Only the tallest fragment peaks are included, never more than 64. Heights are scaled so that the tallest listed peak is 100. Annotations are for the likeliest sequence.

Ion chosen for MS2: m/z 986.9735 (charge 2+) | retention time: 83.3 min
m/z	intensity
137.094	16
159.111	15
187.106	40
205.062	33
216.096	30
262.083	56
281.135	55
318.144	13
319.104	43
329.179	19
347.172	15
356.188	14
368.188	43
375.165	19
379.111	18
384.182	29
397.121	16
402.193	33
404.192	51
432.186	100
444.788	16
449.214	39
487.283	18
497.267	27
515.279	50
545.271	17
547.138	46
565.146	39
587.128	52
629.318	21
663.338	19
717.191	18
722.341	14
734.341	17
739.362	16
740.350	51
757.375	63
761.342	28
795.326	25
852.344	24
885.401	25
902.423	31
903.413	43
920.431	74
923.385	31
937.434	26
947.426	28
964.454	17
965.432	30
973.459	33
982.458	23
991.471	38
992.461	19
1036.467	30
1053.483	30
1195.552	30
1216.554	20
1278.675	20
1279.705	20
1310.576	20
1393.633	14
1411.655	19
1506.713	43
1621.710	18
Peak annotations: 920.431 (b8), 757.375 (b7), 262.083 (internal-GGM[Oxidation]), 740.350 (b7-17), 515.279 (b5), 1506.713 (b14-18), 903.413 (b8-17), 319.104 (internal-GGM[Oxidation]G), 187.106 (b2), 449.214 (y5), 991.471 (b9), 205.062 (internal-GM[Oxidation]), 402.193 (b4), 973.459 (b9-18), 902.423 (b8-18), 1053.483 (y11), 216.096 (internal-SQ), 1195.552 (b11), 384.182 (b4-18), 497.267 (b5-18), 982.458 (y10), 629.318 (b6), 1310.576 (b12), 1216.554 (y12), 1411.655 (b13), 329.179 (internal-SQL), 375.165 (internal-LGGM[Oxidation]), 663.338 (y7), 1621.710 (b16-17), 487.283 (a5), 964.454 (y10-18), 739.362 (b7-18), 159.111 (a2), 1393.633 (b13-18), 356.188 (internal-QLN)
Shortlist: {"SVSQLNQYAGFDTLGGM[Oxidation]GL-[Amidated]": 0.99}
Elemental formula: C85H133N23O29S; Calculated monoisotopic mass: 1971.9360 Da; Matched intensity: 56%; Backbone bonds with an ion: 11 of 18; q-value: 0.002; Species: Caenorhabditis elegans; Order not shown by the fragments: S1-V2, S3-Q4, G10-F11, G15-L19

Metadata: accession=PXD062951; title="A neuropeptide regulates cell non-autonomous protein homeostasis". The analysed material came from Caenorhabditis elegans. Conditions of this sample: material: whole worms (adult hermaphrodites); time: day 2 of adulthood; medium: liquid culture with E. coli OP50; extract: methanol/water/acetic acid peptide extract, delipidated, size-excluded, C18 desalted. The peptides were measured without protease digestion. The mass spectrometer used for acquisition was Q Exactive.